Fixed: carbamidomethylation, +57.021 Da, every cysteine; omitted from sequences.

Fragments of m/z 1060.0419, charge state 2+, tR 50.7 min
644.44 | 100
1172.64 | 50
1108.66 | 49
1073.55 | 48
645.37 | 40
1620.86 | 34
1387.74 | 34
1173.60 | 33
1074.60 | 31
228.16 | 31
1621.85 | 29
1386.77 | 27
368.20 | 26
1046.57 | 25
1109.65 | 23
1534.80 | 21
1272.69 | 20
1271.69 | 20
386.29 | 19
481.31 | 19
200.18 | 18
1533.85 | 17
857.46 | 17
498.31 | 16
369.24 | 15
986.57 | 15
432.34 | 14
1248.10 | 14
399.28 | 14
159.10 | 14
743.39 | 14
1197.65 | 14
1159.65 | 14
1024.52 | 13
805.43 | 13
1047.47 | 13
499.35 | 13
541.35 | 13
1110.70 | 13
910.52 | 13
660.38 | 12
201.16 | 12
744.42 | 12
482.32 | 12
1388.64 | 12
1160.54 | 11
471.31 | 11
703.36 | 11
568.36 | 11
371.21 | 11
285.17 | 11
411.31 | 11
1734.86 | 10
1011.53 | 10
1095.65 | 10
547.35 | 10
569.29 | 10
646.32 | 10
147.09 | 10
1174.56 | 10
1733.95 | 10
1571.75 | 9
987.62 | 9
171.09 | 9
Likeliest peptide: NLGTLSFDVVSENVPDWVK [0.99]
Modifications: none; Elemental formula: C96H147N23O31; Mass error: +2.8 ppm; Cleavages seen: 16 of 18; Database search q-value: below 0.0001; Precursor neutral mass: 2118.069 Da; Residues the ladder does not order: N1-L2, W17-V18
Interpreted peaks: 147.09 [y1+], 159.10 [imm. W], 200.18 [a2+], 228.16 [b2+], 285.17 [b3+], 368.20 [b4-H2O+], 386.29 [b4+], 432.34 [y3+], 471.31 [a5+], 481.31 [b5-H2O+], 499.35 [b5+], 547.35 [y4+], 568.36 [b6-H2O+], 644.44 [y5+], 645.37 [y5+ iso1], 743.39 [y6+], 857.46 [y7+], 986.57 [y8+], 987.62 [y8+ iso1], 1046.57 [b10+], 1047.47 [b10+ iso1], 1073.55 [y9+], 1074.60 [y9+ iso1], 1172.64 [y10+], 1173.60 [y10+ iso1], 1271.69 [y11+], 1386.77 [y12+], 1533.85 [y13+], 1534.80 [y13+ iso1], 1620.86 [y14+], 1621.85 [y14+ iso1], 1733.95 [y15+], 1734.86 [y15+ iso1]

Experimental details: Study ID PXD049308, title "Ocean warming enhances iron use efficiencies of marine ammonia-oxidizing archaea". Sample from Nitrosopumilus maritimus SCM1. Sample conditions: strain: SCM1; material: whole cells; medium: trace metal clean medium with 1 mM ammonia. Digestion: trypsin. Measurements were performed with Orbitrap Fusion as the instrument. Fragments were measured at unit resolution, so match them within 0.5 m/z.